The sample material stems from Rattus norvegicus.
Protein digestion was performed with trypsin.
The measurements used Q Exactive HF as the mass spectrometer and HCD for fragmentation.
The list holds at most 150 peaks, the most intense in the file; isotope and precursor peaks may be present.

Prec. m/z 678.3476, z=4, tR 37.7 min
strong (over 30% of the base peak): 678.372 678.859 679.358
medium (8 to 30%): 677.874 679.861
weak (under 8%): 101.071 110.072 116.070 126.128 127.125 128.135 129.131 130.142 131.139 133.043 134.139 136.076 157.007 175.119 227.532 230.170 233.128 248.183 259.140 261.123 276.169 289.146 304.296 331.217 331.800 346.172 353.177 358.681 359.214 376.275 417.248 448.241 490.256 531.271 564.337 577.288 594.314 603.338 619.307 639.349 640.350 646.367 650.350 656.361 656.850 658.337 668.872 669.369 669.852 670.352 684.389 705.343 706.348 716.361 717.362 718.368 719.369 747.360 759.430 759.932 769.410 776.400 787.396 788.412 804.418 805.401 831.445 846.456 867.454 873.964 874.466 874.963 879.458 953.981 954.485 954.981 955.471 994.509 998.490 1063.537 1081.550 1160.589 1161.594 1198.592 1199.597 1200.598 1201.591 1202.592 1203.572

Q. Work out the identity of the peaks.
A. 101.07 is Q immonium | 126.13 is tag reporter | 127.13 is tag reporter | 128.14 is tag reporter | 129.13 is tag reporter | 130.14 is tag reporter | 131.14 is tag reporter | 133.04 is C(cam) immonium | 136.08 is Y immonium | 175.12 is y(1) | 230.17 is intact tag | 358.68 is y(6)^2 | 417.25 is y(3) | 448.24 is b(2) | 577.29 is b(3) | 619.31 is y(5) | 705.34 is b(4) | 706.35 is b(4) M+1 | 716.36 is y(6) | 717.36 is y(6) M+1 | 759.43 is y(11)^2 | 759.93 is y(11)^2 M+1 | 787.40 is y(7) | 804.42 is b(5) | 873.96 is y(14)^2 | 874.47 is y(14)^2 M+1 | 874.96 is y(14)^2 M+2 | 953.98 is y(15)^2 | 954.49 is y(15)^2 M+1 | 954.98 is y(15)^2 M+2 | 994.51 is y(16)-H2O^2 | 1063.54 is y(9) | 1081.55 is b(16)-NH3^2 | 1160.59 is y(10) | 1161.59 is y(10) M+1

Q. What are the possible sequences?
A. [TMT6plex]-SMEQVC[Carbamidomethyl]GGDK[TMT6plex]PYIAPSDLER
Est. probability: 0.99
Likely co-fragmented peptide: [TMT6plex]-EMIDIYSTR (2+, m/z 678.86): 276.17 is y(2) | 490.26 is b(2) | 603.34 is b(3) | 639.35 is y(5) | 718.37 is b(4) | 831.45 is b(5) | 867.45 is y(7)